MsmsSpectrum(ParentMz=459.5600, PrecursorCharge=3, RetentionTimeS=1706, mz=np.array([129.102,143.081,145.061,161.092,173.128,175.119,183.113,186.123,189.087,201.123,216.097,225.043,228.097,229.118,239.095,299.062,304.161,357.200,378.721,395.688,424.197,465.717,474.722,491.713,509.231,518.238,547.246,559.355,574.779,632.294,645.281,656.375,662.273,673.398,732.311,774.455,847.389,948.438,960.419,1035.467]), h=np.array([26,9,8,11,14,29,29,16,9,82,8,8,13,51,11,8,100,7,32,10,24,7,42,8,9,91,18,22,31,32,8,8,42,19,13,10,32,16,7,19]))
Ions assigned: 175.119: y(1) +R, 304.161: y(2) +E, 547.246: y(4) +QD, 662.273: y(5) +D, 395.688: y(6)(2+) +K, 847.389: y(7) +G, 424.197: y(7)(2+), 948.438: y(8) +T, 474.722: y(8)(2+), 1035.467: y(9) +S, 518.238: y(9)(2+), 574.779: y(10)(2+) +I, 632.294: y(11)(2+) +D, 229.118: b(2) +LD, 465.717: y(8)-18(2+), 509.231: y(9)-18(2+), 201.123: a(2), 161.092: internal-ST-28, 186.123: internal-GK, 189.087: internal-ST
Best match: LDISTGKDQDER (99%)
Formula: C55H93N17O24 | Mass error: +0.2 ppm | Cleavages seen: 10 of 11 | Source protein: Uncharacterized protein (AXG93_4888s1070, A0A176VH96) | Location: 205-216 | Taxon: Marchantia polymorpha | Measured neutral mass: 1375.658 Da

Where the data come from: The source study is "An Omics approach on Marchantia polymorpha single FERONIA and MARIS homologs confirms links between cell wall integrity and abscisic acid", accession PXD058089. Sampled organism(s): Marchantia polymorpha. Conditions of this sample: run type: fraction series; material: thallus with rhizoids; pooled conditions: Tak-1, Tak-2, Mpfer-1, Mpmri-1; extract: strong cation exchange fractionation; fraction: SCX fraction 6. Protease for the digest: trypsin. Acquisition: HCD on Q Exactive Plus.